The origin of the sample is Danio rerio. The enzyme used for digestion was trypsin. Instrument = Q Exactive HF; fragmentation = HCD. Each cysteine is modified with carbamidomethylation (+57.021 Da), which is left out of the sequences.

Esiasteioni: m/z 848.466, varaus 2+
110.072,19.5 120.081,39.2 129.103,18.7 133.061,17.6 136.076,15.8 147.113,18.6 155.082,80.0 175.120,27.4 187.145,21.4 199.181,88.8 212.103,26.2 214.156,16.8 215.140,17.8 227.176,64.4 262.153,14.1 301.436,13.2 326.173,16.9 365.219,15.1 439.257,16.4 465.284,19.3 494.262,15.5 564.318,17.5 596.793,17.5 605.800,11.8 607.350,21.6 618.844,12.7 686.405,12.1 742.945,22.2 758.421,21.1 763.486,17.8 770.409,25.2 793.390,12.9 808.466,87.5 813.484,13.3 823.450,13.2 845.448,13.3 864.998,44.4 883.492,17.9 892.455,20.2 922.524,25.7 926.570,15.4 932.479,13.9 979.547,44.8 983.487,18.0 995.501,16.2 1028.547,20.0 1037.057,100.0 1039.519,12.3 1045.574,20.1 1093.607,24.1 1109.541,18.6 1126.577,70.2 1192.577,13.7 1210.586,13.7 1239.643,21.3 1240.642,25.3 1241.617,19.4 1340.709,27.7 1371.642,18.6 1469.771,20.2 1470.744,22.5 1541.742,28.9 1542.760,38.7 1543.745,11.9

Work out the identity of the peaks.
120.08: Imm-F
129.10: y1-H2O
136.08: Imm-Y
147.11: y1
199.18: a2
227.18: b2
365.22: y3
439.26: b4-H2O
494.26: y4
607.35: y5
770.41: y6
883.49: y7
1109.54: y9-NH3
1126.58: y9
1340.71: y11
1469.77: y12

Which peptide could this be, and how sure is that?
LLETIDQLYLEFAK (very strong, 99%)

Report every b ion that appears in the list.
b2.

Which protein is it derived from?
Alpha-actinin-1 isoform X6 (actn1, A0AB32T375), residues 513 to 526.